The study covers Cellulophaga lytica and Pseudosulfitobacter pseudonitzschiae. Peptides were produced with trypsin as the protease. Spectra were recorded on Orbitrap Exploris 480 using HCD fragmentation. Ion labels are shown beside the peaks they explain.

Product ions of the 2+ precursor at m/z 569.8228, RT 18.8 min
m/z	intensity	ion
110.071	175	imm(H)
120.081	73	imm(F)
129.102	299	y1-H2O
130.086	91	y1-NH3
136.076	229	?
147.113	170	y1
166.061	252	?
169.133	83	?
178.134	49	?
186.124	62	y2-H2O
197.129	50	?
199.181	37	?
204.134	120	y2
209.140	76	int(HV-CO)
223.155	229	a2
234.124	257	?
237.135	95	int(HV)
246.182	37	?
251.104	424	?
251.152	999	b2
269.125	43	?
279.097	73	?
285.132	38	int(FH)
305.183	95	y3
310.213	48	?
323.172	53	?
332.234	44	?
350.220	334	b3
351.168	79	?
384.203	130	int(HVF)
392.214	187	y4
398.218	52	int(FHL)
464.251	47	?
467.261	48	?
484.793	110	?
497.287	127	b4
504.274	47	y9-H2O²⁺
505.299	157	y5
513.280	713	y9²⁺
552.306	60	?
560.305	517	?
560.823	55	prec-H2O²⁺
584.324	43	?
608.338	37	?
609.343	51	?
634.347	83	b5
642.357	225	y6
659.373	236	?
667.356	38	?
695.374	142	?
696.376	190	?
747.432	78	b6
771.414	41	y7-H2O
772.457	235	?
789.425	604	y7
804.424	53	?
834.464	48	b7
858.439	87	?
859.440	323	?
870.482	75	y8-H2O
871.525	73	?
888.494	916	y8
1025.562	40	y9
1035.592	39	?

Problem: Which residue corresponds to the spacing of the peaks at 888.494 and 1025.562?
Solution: The difference is 137.068, which corresponds to histidine (H), residue mass 137.059.

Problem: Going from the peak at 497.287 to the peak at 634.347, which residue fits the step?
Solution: Measured gap 137.060 versus residue mass 137.059: a match to histidine (H).

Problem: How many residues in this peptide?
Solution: The peptide is 10 residues long.

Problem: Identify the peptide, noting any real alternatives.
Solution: LHVFHLSTGK (0.99)
Likely also present: NGPVLVPGSATK (2+), giving 269.125 is b3 | 560.305 is y6 | 659.373 is y7 | 772.457 is y8 | 871.525 is y9